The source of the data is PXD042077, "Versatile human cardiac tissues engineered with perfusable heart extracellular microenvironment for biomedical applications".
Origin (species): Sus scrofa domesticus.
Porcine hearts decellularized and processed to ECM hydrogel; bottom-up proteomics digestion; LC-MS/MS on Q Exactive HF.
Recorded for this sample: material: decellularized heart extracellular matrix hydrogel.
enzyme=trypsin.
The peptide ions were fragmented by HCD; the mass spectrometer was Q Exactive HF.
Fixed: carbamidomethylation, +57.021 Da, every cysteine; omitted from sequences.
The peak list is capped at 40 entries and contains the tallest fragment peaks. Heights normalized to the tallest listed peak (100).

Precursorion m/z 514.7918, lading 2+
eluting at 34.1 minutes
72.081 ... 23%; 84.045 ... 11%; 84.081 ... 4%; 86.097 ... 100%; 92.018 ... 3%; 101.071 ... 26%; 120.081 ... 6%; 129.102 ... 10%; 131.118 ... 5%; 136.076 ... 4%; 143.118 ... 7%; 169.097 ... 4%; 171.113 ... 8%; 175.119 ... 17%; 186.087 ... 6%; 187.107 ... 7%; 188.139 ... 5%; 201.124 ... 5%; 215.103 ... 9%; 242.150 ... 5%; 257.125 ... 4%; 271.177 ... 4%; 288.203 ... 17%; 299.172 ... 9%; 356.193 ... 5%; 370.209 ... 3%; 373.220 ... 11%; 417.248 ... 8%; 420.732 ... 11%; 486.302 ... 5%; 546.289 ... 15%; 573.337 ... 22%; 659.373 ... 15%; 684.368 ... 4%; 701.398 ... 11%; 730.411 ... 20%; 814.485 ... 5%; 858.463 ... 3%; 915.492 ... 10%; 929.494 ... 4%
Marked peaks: 175.119 [y1], 288.203 [y2], 417.248 [y3], 546.289 [y4], 659.373 [y5], 730.411 [y6], 858.463 [y7], 915.492 [y8], 171.113 [b2], 299.172 [b3], 370.209 [b4], 420.732 [y7-H2O^2], 143.118 [a2], 271.177 [a3], 186.087 [int(GQ)], 257.125 [int(GQA)], 84.045 [immonium E-H2O], 86.097 [immonium L/I], 101.071 [immonium Q]
Best candidate: LGQALEELR (prob. 0.99)
Modified residues: none | Elemental formula: C44H77N13O15 | Monoisotopic mass: 1027.5662 Da | Share of listed intensity explained: 65% | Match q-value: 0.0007 | Observed mass: 1027.569 Da | Residues the ladder does not order: none